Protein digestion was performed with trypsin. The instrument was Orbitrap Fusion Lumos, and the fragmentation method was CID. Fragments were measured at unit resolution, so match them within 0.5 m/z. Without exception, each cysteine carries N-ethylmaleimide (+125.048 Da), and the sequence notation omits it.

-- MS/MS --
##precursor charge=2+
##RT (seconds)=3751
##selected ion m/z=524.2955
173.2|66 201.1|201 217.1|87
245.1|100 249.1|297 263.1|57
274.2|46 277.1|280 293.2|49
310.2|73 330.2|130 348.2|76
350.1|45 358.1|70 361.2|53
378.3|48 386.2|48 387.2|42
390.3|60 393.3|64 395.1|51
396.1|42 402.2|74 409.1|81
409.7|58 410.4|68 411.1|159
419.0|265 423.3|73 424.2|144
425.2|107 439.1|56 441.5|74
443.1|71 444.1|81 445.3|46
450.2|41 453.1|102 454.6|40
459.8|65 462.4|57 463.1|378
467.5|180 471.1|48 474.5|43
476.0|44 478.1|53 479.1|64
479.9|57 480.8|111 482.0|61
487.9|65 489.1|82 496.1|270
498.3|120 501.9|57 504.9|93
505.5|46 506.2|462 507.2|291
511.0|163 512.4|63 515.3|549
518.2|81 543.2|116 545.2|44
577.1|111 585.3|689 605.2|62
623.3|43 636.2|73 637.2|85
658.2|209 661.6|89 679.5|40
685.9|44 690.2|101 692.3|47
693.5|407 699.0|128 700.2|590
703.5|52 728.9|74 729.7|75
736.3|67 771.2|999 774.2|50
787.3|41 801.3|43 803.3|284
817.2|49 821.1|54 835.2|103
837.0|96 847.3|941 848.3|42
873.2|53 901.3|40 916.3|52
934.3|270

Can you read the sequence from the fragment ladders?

Precursor m/z 524.2955 at 2+ works out to 1046.576 Da neutral mass.

y ladder from the C-terminus, baseline water + proton = 19.018:
y ion 585.3: +566.3 = residues left unassigned
y ion 700.2: +114.9 = D
y ion 847.3: +147.1 = F
y ion 934.3: +87.0 = S
Last y ion to MH+: 113.3 = L/I

From the N-terminus, the b series, with one proton (1.007) as its origin:
b2 201.1: +200.1 = tentatively A + E, or L/I + S, or T + V, order unknown
b3 348.2: +147.1 = F
b4 463.1: +114.9 = D
b ion 774.2: +311.1 = residues left unassigned
b ion 873.2: +99.0 = V
Step from the last b ion to MH+ less water: 156.4 = R

Combined: LSFD[gap 311.1]VR. These steps give only the mass of each gap. Mass does not tell L from I, so L stands for either.

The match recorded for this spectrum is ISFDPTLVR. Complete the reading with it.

- PTL: calculated 311.185, observed 311.1
The peptide's calculated mass is 1046.576 Da.

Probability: 0.99
Fragment ions: a2 = 173.2, b2 = 201.1, b3-18 = 330.2, b3 = 348.2, y7(2+) = 424.2, b4 = 463.1, y8(2+) = 467.5, prec-18(2+) = 515.3, y5 = 585.3, y6 = 700.2, b7 = 774.2, y7 = 847.3, y7 iso1 = 848.3, b8 = 873.2, y8 = 934.3